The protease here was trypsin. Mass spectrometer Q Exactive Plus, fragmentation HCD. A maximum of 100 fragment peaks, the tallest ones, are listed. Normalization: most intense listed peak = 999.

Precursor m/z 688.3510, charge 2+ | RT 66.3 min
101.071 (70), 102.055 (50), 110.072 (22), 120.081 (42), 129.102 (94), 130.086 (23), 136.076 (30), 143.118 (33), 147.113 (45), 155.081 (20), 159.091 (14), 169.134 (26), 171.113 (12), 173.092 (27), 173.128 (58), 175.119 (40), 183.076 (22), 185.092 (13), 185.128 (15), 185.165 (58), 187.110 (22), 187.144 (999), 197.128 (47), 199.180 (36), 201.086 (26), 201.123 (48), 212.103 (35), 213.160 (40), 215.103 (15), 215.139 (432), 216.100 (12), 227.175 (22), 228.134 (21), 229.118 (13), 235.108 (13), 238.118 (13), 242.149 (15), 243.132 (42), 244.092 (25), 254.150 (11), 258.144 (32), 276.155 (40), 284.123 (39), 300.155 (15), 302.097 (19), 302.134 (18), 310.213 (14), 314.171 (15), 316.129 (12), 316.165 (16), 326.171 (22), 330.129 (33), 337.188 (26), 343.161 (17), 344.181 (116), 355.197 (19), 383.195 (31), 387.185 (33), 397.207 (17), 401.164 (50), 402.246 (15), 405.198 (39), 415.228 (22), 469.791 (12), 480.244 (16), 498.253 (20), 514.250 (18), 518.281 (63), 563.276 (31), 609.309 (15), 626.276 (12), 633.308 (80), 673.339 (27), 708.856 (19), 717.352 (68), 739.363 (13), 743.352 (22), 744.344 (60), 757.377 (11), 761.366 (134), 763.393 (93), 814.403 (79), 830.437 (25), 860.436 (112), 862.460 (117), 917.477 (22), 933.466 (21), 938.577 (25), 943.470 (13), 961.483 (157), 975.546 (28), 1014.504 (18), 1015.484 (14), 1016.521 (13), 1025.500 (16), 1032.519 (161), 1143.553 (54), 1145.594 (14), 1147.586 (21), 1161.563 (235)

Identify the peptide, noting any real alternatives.
TLEATVQDLEEK
Estimated confidence: 99%

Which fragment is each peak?
147.113: y1+, 276.155: y2+, 405.198: y3+, 518.281: y4+, 633.308: y5+, 761.366: y6+, 860.436: y7+, 961.483: y8+, 1032.519: y9+, 1161.563: y10+, 215.139: b2+, 344.181: b3+, 129.102: y1-H2O+, 130.086: y1-NH3+, 258.144: y2-H2O+, 387.185: y3-H2O+, 743.352: y6-H2O+, 744.344: y6-NH3+, 943.470: y8-H2O+, 1014.504: y9-H2O+, 1015.484: y9-NH3+, 1143.553: y10-H2O+, 197.128: b2-H2O+, 326.171: b3-H2O+, 397.207: b4-H2O+, 498.253: b5-H2O+, 187.144: a2+, 155.081: int. AT-H2O, 173.092: int. AT, 173.128: int. TV-CO, 183.076: int. EA-H2O, 201.086: int. EA, 201.123: int. TV, 228.134: int. VQ, 229.118: int. DL, 243.132: int. LE, 244.092: int. QD, 284.123: int. EAT-H2O, 302.134: int. EAT, 314.171: int. LEA, 343.161: int. VQD, 101.071: immonium Q, 102.055: immonium E